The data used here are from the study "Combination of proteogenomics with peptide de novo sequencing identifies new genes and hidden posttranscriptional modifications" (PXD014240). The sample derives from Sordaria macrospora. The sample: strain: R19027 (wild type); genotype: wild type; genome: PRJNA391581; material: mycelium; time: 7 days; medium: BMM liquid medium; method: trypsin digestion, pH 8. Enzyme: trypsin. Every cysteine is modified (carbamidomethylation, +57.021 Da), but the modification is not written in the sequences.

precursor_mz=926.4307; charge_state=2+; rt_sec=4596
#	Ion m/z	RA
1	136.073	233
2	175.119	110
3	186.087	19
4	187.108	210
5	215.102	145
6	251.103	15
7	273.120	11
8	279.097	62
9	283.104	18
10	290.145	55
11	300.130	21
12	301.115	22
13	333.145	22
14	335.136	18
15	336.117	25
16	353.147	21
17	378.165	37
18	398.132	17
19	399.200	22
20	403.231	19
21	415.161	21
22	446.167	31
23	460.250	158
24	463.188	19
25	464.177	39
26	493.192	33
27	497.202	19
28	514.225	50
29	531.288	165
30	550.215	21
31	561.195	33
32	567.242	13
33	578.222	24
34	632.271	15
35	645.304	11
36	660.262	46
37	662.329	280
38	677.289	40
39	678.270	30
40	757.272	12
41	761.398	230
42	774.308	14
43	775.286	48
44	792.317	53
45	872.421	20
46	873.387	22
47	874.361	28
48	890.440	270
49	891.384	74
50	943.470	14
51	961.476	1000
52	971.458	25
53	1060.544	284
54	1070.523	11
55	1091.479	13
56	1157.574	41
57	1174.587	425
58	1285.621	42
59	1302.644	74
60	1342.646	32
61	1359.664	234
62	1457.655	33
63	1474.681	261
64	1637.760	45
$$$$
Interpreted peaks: y1 (175.119), y2 (290.145), y3 (403.231), y4 (460.250), y5 (531.288), y6 (662.329), y7 (761.398), y8 (890.440), y9 (961.476), y10 (1060.544), y11 (1174.587), y12 (1302.644), y13 (1359.664), y15 (1637.760), b2 (215.102), b3 (378.165), b4 (493.192), b5 (550.215), b6 (678.270), b7 (792.317), b8 (891.384), y2-NH3 (273.120), y6-NH3 (645.304), y8-H2O (872.421), y9-H2O (943.470), y12-NH3 (1285.621), y13-NH3 (1342.646), y14-NH3 (1457.655), b6-H2O (660.262), b7-H2O (774.308), b7-NH3 (775.286), b8-NH3 (874.361), a2 (187.108), internal GQ (186.087), internal YD-CO (251.103), internal YD (279.097), internal GQN (300.130), internal DGQ (301.115), internal YDG (336.117), internal GQNV (399.200), internal YDGQ (464.177)
Call: DVYDGQNVAEVMAGLDR [99%]
Formula: C77H122N22O29S
Precursor mass error: -0.0 ppm
Matched intensity: 82%
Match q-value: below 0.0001
Measured neutral mass: 1850.847 Da
Stretches of unproven order: D1-V2